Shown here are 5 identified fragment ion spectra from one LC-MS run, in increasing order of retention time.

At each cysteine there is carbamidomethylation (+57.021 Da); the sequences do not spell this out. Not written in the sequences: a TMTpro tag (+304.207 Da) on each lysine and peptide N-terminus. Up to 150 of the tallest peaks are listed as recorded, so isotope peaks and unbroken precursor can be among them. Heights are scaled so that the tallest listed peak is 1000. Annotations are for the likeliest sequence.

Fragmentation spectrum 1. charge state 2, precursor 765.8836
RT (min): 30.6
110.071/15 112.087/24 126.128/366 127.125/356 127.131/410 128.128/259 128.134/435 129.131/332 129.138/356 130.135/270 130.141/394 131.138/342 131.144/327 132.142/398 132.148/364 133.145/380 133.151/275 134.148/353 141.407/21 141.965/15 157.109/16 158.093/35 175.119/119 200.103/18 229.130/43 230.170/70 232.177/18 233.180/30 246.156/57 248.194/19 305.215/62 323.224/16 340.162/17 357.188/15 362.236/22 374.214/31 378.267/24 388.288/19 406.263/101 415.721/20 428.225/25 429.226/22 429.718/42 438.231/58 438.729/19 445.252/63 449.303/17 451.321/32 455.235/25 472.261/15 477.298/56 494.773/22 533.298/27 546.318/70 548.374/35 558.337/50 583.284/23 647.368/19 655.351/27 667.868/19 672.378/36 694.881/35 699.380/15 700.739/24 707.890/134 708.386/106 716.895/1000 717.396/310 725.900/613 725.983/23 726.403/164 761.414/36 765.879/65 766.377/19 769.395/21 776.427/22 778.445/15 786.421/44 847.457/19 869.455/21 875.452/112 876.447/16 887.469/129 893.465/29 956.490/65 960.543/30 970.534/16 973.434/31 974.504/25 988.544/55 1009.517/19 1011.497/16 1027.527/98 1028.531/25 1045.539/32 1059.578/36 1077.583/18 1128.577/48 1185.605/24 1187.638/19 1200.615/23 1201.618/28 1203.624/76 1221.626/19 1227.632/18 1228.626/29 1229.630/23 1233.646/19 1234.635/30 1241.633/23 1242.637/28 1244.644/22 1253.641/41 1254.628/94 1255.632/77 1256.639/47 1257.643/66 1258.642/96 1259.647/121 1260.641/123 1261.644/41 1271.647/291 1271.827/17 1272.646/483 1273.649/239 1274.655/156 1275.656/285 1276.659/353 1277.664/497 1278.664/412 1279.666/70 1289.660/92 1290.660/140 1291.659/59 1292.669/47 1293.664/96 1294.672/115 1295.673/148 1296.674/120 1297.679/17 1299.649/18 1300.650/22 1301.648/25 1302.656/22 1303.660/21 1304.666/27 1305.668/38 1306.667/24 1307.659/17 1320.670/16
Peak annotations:
- 175.119: y1
- 246.156: y2
- 374.214: y3
- 445.252: y4
- 558.337: y5
- 672.378: y6
- 786.421: y7
- 887.469: y8
- 406.263: b1
- 477.298: b2
- 973.434: b6
- 157.109: y1-H2O
- 158.093: y1-NH3
- 229.130: y2-NH3
- 357.188: y3-NH3
- 428.225: y4-NH3
- 655.351: y6-NH3
- 769.395: y7-NH3
- 869.455: y8-H2O
- 956.490: y9-H3PO4
- 1027.527: y10-H3PO4
- 546.318: b3-H3PO4
- 647.368: b4-H3PO4
- 761.414: b5-H3PO4
- 875.452: b6-H3PO4
- 988.544: b7-H3PO4
- 1059.578: b8-H3PO4
- 1187.638: b9-H3PO4
- 378.267: a1
- 449.303: a2
- 716.895: prec-H3PO4²⁺
- 765.879: prec²⁺
- 112.087: R-NH3 immonium
- 305.215: tag ion
- 126.128: reporter ion
- 127.125: reporter ion
- 127.131: reporter ion
- 128.128: reporter ion
- 128.134: reporter ion
- 129.131: reporter ion
- 129.138: reporter ion
- 130.135: reporter ion
- 130.141: reporter ion
- 131.138: reporter ion
- 131.144: reporter ion
- 132.142: reporter ion
- 132.148: reporter ion
- 133.145: reporter ion
- 133.151: reporter ion
- 134.148: reporter ion
- 717.396: prec-H3PO4²⁺ M+1
- 766.377: prec²⁺ M+1
- 876.447: b6-H3PO4 M+1
- 1028.531: y10-H3PO4 M+1
Leading candidate: TAS[Phospho]TNNIAQAR
Reliability: 0.98
Modified residues: phosphorylation on S3; Intensity explained: 55%

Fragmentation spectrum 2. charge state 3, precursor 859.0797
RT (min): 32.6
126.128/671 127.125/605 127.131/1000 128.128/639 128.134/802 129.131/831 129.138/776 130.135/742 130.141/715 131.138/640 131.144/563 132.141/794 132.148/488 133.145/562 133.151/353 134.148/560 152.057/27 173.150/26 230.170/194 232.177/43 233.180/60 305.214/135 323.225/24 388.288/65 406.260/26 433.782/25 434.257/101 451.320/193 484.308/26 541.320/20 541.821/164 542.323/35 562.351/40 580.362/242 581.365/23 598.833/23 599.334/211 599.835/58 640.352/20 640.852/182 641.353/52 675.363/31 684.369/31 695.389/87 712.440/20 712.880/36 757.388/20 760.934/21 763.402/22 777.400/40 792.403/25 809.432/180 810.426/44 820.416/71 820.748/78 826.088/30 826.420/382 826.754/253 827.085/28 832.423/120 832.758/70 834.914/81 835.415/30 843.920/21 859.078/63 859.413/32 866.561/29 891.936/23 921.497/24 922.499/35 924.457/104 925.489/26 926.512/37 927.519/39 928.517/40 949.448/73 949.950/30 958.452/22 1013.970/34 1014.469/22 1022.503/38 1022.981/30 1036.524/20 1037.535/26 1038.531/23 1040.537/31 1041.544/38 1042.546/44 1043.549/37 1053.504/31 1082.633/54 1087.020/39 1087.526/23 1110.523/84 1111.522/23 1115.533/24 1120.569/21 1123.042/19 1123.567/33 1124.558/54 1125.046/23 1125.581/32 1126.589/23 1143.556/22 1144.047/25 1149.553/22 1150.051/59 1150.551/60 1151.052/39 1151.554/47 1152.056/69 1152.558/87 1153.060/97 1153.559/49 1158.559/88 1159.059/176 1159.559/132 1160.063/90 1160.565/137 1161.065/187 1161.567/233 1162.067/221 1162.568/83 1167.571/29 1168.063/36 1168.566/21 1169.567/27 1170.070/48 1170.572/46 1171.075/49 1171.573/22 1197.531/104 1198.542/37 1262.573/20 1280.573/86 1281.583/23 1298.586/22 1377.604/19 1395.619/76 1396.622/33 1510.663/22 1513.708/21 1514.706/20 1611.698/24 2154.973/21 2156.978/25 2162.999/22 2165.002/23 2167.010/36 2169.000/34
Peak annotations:
- 451.320: y1
- 580.362: y2
- 695.389: y3
- 809.432: y4
- 924.457: y5
- 1053.504: y6
- 1110.523: y7
- 434.257: b1
- 866.561: b2
- 433.782: b2²⁺
- 484.308: b3²⁺
- 1082.633: b4
- 541.821: b4²⁺
- 599.334: b5²⁺
- 562.351: y2-H2O
- 792.403: y4-NH3
- 1395.619: y10-H3PO4
- 1611.698: y12-H3PO4
- 1022.503: y13-H3PO4²⁺
- 640.852: b6-H3PO4²⁺
- 684.369: b7-H3PO4²⁺
- 712.880: b8-H3PO4²⁺
- 777.400: b9-H3PO4²⁺
- 834.914: b10-H3PO4²⁺
- 891.936: b11-H3PO4²⁺
- 949.448: b12-H3PO4²⁺
- 1013.970: b13-H3PO4²⁺
- 406.260: a1
- 826.420: prec-H3PO4³⁺
- 859.078: prec³⁺
- 305.214: tag ion
- 126.128: reporter ion
- 127.125: reporter ion
- 127.131: reporter ion
- 128.128: reporter ion
- 128.134: reporter ion
- 129.131: reporter ion
- 129.138: reporter ion
- 130.135: reporter ion
- 130.141: reporter ion
- 131.138: reporter ion
- 131.144: reporter ion
- 132.141: reporter ion
- 132.148: reporter ion
- 133.145: reporter ion
- 133.151: reporter ion
- 134.148: reporter ion
- 542.323: b4²⁺ M+1
- 581.365: y2 M+1
- 599.835: b5²⁺ M+1
- 641.353: b6-H3PO4²⁺ M+1
- 826.754: prec-H3PO4³⁺ M+1
- 827.085: prec-H3PO4³⁺ M+2
- 835.415: b10-H3PO4²⁺ M+1
- 859.413: prec³⁺ M+1
- 949.950: b12-H3PO4²⁺ M+1
- 1014.469: b13-H3PO4²⁺ M+1
- 1111.522: y7 M+1
- 1396.622: y10-H3PO4 M+1
Leading candidate: EKTDDT[Phospho]SGEDNDEK
Reliability: 0.85
Other contenders: EKTDDTS[Phospho]GEDNDEK (confidence 0.10)
Modified residues: phosphorylation on T6; Intensity explained: 76%

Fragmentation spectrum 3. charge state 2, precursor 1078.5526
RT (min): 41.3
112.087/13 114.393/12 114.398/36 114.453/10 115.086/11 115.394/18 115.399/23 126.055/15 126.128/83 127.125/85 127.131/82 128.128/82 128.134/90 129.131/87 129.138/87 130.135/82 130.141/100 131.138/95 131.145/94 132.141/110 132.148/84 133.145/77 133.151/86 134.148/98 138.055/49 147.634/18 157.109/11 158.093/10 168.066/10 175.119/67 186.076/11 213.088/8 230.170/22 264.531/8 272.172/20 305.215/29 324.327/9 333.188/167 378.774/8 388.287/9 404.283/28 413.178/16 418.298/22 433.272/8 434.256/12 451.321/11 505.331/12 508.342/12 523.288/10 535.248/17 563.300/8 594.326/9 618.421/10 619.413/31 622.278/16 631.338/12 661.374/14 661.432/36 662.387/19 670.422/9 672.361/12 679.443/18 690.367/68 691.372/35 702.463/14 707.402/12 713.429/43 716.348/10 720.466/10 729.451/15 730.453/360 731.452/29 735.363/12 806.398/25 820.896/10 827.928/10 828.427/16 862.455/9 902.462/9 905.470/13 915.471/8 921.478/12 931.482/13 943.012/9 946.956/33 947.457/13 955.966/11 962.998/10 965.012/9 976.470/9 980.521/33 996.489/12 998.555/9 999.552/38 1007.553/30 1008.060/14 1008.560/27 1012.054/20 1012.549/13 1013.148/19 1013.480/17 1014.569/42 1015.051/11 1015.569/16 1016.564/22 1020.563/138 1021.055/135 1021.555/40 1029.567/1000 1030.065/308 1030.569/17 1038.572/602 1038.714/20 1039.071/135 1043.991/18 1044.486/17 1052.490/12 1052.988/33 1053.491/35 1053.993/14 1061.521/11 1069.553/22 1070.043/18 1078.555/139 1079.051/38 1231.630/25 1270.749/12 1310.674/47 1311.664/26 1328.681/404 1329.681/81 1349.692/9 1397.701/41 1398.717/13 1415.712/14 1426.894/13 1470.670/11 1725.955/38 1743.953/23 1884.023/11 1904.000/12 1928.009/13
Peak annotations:
- 175.119: y1
- 333.188: y3
- 535.248: y5
- 622.278: y6
- 735.363: y7
- 806.398: y8
- 905.470: y9
- 1231.630: y12
- 1328.681: y13
- 404.283: b1
- 505.331: b2
- 661.432: b3
- 828.427: b4
- 157.109: y1-H2O
- 158.093: y1-NH3
- 1310.674: y13-H2O
- 1397.701: y14-H3PO4
- 827.928: y16-H3PO4²⁺
- 730.453: b4-H3PO4
- 662.387: b10-H3PO4²⁺
- 1725.955: b14-H3PO4
- 1884.023: b16-H3PO4
- 1029.567: prec-H3PO4²⁺
- 1069.553: prec-H2O²⁺
- 1078.555: prec²⁺
- 523.288: int(PPTQV)
- 594.326: int(PPTQVA)
- 112.087: R-NH3 immonium
- 305.215: tag ion
- 126.128: reporter ion
- 127.125: reporter ion
- 127.131: reporter ion
- 128.128: reporter ion
- 128.134: reporter ion
- 129.131: reporter ion
- 129.138: reporter ion
- 130.135: reporter ion
- 130.141: reporter ion
- 131.138: reporter ion
- 131.145: reporter ion
- 132.141: reporter ion
- 132.148: reporter ion
- 133.145: reporter ion
- 133.151: reporter ion
- 134.148: reporter ion
- 731.452: b4-H3PO4 M+1
- 1030.065: prec-H3PO4²⁺ M+1
- 1030.569: prec-H3PO4²⁺ M+2
- 1079.051: prec²⁺ M+1
- 1329.681: y13 M+1
Leading candidate: VTRS[Phospho]PPTQVAISSDSAR
Reliability: 0.99
Modified residues: phosphorylation on S4; Intensity explained: 64%; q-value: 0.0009

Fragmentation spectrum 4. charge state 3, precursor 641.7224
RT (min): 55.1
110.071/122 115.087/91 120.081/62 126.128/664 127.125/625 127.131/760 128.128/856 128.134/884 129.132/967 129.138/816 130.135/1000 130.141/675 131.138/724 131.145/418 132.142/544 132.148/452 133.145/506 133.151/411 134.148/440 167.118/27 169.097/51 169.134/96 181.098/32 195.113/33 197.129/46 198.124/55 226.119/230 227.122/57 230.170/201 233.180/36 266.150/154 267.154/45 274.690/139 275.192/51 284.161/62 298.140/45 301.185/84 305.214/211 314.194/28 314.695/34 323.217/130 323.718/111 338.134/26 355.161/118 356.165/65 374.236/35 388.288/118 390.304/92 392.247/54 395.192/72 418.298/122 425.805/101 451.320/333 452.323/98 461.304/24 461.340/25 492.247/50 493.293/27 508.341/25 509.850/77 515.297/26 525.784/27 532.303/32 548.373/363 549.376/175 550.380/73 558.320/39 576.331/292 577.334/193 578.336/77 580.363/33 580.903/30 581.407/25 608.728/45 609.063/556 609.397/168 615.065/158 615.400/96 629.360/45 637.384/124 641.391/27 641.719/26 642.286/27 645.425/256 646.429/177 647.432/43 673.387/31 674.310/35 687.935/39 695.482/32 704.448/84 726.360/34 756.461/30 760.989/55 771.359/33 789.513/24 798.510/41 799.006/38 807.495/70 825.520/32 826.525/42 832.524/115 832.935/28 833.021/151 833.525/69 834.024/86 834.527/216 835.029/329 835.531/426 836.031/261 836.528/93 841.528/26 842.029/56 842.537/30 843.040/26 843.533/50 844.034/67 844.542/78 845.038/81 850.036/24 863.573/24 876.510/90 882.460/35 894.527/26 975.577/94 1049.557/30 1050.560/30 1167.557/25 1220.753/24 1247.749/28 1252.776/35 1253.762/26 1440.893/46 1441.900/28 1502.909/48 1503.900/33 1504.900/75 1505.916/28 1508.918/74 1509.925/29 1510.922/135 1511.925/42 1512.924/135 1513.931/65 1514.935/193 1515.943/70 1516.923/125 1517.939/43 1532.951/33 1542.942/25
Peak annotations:
- 451.320: y1
- 580.363: y2
- 637.384: y3
- 807.495: y5
- 418.298: b1
- 425.805: b2²⁺
- 876.510: y6-H3PO4
- 975.577: y7-H3PO4
- 704.448: y8-H3PO4²⁺
- 509.850: b4-H3PO4²⁺
- 687.935: b8-H3PO4²⁺
- 390.304: a1
- 609.063: prec-H3PO4³⁺
- 641.719: prec³⁺
- 305.214: tag ion
- 126.128: reporter ion
- 127.125: reporter ion
- 127.131: reporter ion
- 128.128: reporter ion
- 128.134: reporter ion
- 129.132: reporter ion
- 129.138: reporter ion
- 130.135: reporter ion
- 130.141: reporter ion
- 131.138: reporter ion
- 131.145: reporter ion
- 132.142: reporter ion
- 132.148: reporter ion
- 133.145: reporter ion
- 133.151: reporter ion
- 134.148: reporter ion
- 452.323: y1 M+1
- 609.397: prec-H3PO4³⁺ M+1
Leading candidate: IKVS[Phospho]GLGEK
Reliability: 0.99
Modified residues: phosphorylation on S4; Intensity explained: 59%; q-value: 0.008

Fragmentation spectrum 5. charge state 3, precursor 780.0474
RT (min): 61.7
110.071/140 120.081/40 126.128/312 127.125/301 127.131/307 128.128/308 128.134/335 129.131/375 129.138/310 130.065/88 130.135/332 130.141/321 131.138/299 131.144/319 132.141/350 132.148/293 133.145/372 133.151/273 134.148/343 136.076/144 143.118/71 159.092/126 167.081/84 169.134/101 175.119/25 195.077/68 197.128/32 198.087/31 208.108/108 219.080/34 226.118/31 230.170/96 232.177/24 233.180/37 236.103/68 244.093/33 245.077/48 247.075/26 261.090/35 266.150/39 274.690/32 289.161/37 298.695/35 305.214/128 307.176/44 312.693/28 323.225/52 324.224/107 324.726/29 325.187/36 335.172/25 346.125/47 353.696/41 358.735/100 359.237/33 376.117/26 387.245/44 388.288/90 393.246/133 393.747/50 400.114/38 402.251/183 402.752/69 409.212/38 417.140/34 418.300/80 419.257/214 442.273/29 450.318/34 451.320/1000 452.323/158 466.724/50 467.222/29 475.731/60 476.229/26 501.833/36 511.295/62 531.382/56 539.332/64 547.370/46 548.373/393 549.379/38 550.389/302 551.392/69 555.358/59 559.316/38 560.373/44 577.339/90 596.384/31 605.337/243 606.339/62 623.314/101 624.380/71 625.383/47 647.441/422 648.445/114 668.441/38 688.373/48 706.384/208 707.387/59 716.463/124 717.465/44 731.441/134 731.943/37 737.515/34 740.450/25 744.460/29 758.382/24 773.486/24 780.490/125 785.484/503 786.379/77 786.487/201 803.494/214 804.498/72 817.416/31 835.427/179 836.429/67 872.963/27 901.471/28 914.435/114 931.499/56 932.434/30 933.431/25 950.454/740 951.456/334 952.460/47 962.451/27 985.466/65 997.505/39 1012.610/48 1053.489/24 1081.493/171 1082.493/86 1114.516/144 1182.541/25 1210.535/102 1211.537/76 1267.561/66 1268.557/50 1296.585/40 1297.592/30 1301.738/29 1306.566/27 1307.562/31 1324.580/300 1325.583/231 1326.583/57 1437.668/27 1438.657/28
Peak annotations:
- 451.320: y1
- 550.389: y2
- 647.441: y3
- 324.224: y3²⁺
- 901.471: y5
- 419.257: b1
- 605.337: b2
- 706.384: b3
- 835.427: b4
- 950.454: b5
- 1081.493: b6
- 1210.535: b7
- 1267.561: b8
- 1324.580: b9
- 1437.668: b10
- 716.463: y4-H3PO4
- 358.735: y4-H3PO4²⁺
- 803.494: y5-H3PO4
- 402.251: y5-H3PO4²⁺
- 688.373: b3-H2O
- 817.416: b4-H2O
- 1306.566: b9-H2O
- 1307.562: b9-NH3
- 577.339: a2
- 1182.541: a7
- 1296.585: a9
- 169.134: int(PV-CO)
- 197.128: int(PV)
- 219.080: int(DM-CO)
- 244.093: int(EGG)
- 245.077: int(ED)
- 247.075: int(DM)
- 261.090: int(ME)
- 346.125: int(TED)
- 376.117: int(EDM)
- 159.092: W immonium
- 305.214: tag ion
- 126.128: reporter ion
- 127.125: reporter ion
- 127.131: reporter ion
- 128.128: reporter ion
- 128.134: reporter ion
- 129.131: reporter ion
- 129.138: reporter ion
- 130.135: reporter ion
- 130.141: reporter ion
- 131.138: reporter ion
- 131.144: reporter ion
- 132.141: reporter ion
- 132.148: reporter ion
- 133.145: reporter ion
- 133.151: reporter ion
- 134.148: reporter ion
- 324.726: y3²⁺ M+1
- 359.237: y4-H3PO4²⁺ M+1
- 402.752: y5-H3PO4²⁺ M+1
- 452.323: y1 M+1
- 551.392: y2 M+1
- 606.339: b2 M+1
- 648.445: y3 M+1
- 707.387: b3 M+1
- 717.465: y4-H3PO4 M+1
- 804.498: y5-H3PO4 M+1
- 836.429: b4 M+1
- 951.456: b5 M+1
- 952.460: b5 M+2
- 1082.493: b6 M+1
- 1211.537: b7 M+1
- 1268.557: b8 M+1
- 1297.592: a9 M+1
- 1325.583: b9 M+1
- 1326.583: b9 M+2
Leading candidate: NWTEDMEGGISS[Phospho]PVK
Reliability: 0.99
Modified residues: phosphorylation on S12; Intensity explained: 71%

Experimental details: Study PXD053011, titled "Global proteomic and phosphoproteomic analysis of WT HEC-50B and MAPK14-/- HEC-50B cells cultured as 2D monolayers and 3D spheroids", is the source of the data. Sampled organism(s): Homo sapiens. Proteolysis was carried out with trypsin. Instrument: Orbitrap Exploris 480; fragmentation: HCD.